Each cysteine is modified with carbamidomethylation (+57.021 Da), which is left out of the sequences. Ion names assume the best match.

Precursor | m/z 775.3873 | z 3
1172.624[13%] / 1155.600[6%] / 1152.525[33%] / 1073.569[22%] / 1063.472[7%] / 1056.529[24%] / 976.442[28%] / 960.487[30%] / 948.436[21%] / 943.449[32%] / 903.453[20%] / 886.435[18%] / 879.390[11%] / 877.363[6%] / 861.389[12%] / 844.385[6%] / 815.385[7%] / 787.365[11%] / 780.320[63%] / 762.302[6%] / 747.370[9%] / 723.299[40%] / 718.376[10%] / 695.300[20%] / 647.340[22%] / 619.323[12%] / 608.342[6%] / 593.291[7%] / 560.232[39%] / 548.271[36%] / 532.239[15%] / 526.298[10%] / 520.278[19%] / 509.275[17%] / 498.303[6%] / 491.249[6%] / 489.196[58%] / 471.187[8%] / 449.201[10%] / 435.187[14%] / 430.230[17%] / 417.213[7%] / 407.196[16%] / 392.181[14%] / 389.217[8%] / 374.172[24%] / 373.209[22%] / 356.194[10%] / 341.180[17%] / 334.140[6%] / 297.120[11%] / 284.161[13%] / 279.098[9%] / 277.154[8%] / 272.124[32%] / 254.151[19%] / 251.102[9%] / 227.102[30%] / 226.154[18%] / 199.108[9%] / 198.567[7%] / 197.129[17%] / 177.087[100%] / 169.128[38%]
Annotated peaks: 177.087 (y2); 373.209 (y4); 430.230 (y5); 593.291 (y6); 1152.525 (y11); 272.124 (b3); 435.187 (b4); 548.271 (b5); 647.340 (b6); 718.376 (b7); 903.453 (b9); 960.487 (b10); 1073.569 (b11); 1172.624 (b12); 815.385 (b8-NH3); 886.435 (b9-NH3); 943.449 (b10-NH3); 1056.529 (b11-NH3); 1155.600 (b12-NH3); 407.196 (a4); 520.278 (a5); 254.151 (int. GPV); 284.161 (int. PVS); 334.140 (int. FDA); 341.180 (int. GPVS); 356.194 (int. VANA); 374.172 (int. PEF); 392.181 (int. DYL); 417.213 (int. YGPV); 489.196 (int. PEFD); 491.249 (int. VDYL); 560.232 (int. PEFDA); 723.299 (int. PEFDAY)
Rank 1: GVDYLVANAGIVPEFDAYGPVSA (confidence 99%)
PTMs: none
Monoisotopic mass: 2323.1372 Da
Mass error: +1.2 ppm
Intensity explained: 63%
Backbone bonds with an ion: 13 of 22
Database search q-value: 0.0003
Precursor neutral mass: 2323.140 Da
Residues whose order the peaks leave open: G1-D3, N8-A9, P13-A17, P20-V21, S22-A23

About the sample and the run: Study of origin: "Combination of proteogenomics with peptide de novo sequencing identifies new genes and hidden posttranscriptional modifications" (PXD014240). The sample was obtained from Sordaria macrospora. The protein sample was treated with trypsin for digestion.